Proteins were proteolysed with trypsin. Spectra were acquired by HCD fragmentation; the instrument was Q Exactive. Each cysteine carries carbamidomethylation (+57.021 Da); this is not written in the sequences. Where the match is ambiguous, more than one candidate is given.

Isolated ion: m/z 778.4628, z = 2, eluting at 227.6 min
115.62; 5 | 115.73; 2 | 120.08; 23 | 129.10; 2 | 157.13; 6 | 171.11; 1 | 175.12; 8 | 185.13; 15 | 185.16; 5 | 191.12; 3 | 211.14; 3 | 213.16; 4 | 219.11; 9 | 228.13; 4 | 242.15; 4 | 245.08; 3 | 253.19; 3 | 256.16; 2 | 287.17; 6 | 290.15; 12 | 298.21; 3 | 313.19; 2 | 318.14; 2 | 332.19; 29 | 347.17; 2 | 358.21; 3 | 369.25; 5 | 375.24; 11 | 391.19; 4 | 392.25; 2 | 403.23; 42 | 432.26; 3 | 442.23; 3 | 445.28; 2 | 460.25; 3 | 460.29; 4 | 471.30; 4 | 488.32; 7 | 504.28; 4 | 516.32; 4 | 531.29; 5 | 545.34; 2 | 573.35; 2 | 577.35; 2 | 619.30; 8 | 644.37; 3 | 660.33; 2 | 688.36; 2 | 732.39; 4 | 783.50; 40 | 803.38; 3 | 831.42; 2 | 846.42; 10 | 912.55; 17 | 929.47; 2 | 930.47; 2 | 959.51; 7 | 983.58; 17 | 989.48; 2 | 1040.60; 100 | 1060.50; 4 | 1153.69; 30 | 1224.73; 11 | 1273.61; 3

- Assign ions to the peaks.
  y1 +R 175.12, y4 +TAL 460.29, y7 +PLI 783.50, y7^2 392.25, y8 +E 912.55, y9 +A 983.58, y10 +G 1040.60, y11 +I 1153.69, y11^2 577.35, y12 +A 1224.73, b2 +LA 185.13, b3 +F 332.19, b4 +A 403.23, b5 +I 516.32, b7 +GA 644.37, a2 157.13, a4 375.24, a5 488.32, internal IG 171.11, internal AF-CO 191.12, internal PL 211.14, internal AF 219.11, internal AIG 242.15, internal AFA 290.15, internal AIGA 313.19, imm(F) 120.08

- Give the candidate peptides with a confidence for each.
  LAFAIGAEPLITALR (very strong, 99%)
Apparently also in the isolation window: IVLGGPYNDVDEVLNLDLSER (3+, m/z 777.40): b2 213.16, y3 391.19, y4 504.28, y5 619.30, y6 732.39, y7 846.42, b9 929.47, y8 959.51